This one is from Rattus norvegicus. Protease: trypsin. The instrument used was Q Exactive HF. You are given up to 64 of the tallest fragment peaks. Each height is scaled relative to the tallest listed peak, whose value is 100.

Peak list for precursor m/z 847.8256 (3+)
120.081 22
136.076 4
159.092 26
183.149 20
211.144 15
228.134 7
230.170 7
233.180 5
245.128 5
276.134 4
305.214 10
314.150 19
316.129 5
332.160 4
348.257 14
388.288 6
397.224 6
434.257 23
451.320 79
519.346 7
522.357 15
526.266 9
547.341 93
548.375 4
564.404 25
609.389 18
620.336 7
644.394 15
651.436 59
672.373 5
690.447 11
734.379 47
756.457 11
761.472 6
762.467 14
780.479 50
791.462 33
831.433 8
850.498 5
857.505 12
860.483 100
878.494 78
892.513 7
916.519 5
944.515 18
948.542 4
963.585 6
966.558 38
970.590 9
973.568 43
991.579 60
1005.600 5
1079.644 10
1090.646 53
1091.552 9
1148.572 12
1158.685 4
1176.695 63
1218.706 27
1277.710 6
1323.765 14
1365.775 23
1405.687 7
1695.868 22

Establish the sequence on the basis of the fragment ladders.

From precursor m/z 847.8256 and charge 3+, the neutral mass comes to 2540.455 Da.

Reading from the C-terminal end, the y series starts at water plus a proton (19.018):
y1 451.320: +432.302 = K(+304.21)
y2 564.404: +113.084 = L/I
y3 651.436: +87.032 = S
y4 780.479: +129.043 = E
y5 966.558: +186.079 = W
y6 1079.644: +113.086 = L/I
y7 1176.695: +97.051 = P
y8 1323.765: +147.070 = F
Step from the last y ion to MH+: 1217.70 = unidentified residues

b series, read from the N-terminus, beginning at a proton (1.007):
b1 434.257: +433.250 = E with the terminal +304.21
b2 547.341: +113.084 = L/I
b3 644.394: +97.053 = P
b4 791.462: +147.068 = F
b5 878.494: +87.032 = S
b6 991.579: +113.085 = L/I
b7 1090.646: +99.067 = V
b8 1218.706: +128.060 = Q
b9 1365.775: +147.069 = F

The peptide in the match is (tmtpro)-EIPFSLVQFPLWESLK(tmtpro), at 2540.454 Da by calculation. The steps do not tell L from I, so the letters chosen there are not shown by the ladders.

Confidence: confident
Ions assigned: 120.081 [imm. F], 159.092 [imm. W], 183.149 [int. IP-CO], 211.144 [int. IP], 228.134 [int. VQ], 245.128 [int. PF], 276.134 [int. QF], 305.214 [intact tag], 314.150 [int. PFS-H2O], 316.129 [int. WE], 332.160 [int. PFS], 397.224 [int. PLW], 434.257 [b1+], 451.320 [y1+], 519.346 [a2+], 526.266 [int. PLWE], 547.341 [b2+], 564.404 [y2+], 644.394 [b3+], 651.436 [y3+], 672.373 [int. PFSLVQ], 762.467 [y4-H2O+], 780.479 [y4+], 791.462 [b4+], 850.498 [a5+], 860.483 [b5-H2O+], 878.494 [b5+], 948.542 [y5-H2O+], 963.585 [a6+], 966.558 [y5+], 973.568 [b6-H2O+], 991.579 [b6+], 1079.644 [y6+], 1090.646 [b7+], 1158.685 [y7-H2O+], 1176.695 [y7+], 1218.706 [b8+], 1323.765 [y8+], 1365.775 [b9+]